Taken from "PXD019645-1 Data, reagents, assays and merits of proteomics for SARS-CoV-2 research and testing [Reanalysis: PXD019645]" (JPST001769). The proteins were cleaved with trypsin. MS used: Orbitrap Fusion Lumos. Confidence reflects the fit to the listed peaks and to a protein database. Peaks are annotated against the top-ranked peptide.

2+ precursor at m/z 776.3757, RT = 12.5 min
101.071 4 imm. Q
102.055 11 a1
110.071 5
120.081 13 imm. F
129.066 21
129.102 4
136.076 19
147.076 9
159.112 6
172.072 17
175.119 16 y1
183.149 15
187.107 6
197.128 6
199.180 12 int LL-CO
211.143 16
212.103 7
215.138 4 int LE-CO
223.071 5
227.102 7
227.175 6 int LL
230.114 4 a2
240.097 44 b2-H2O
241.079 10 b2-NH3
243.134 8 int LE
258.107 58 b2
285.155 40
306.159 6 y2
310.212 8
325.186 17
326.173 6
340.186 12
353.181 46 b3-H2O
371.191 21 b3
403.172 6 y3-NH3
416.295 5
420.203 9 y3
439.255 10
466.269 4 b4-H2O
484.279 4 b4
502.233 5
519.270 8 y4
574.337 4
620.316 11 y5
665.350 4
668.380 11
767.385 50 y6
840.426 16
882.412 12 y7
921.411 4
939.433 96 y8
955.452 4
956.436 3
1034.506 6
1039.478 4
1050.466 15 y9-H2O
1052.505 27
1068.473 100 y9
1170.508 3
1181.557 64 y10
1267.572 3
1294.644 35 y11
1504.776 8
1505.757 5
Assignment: EQLLEGDFTVNMR (very strong)
Mods: none | Elemental formula: C66H106N18O23S | Monoisotopic mass: 1550.7399 Da | Error: -2.0 ppm | Bonds covered: 11 of 12 | Neutral mass: 1550.737 Da | Order not fixed by the main ion series: E1-Q2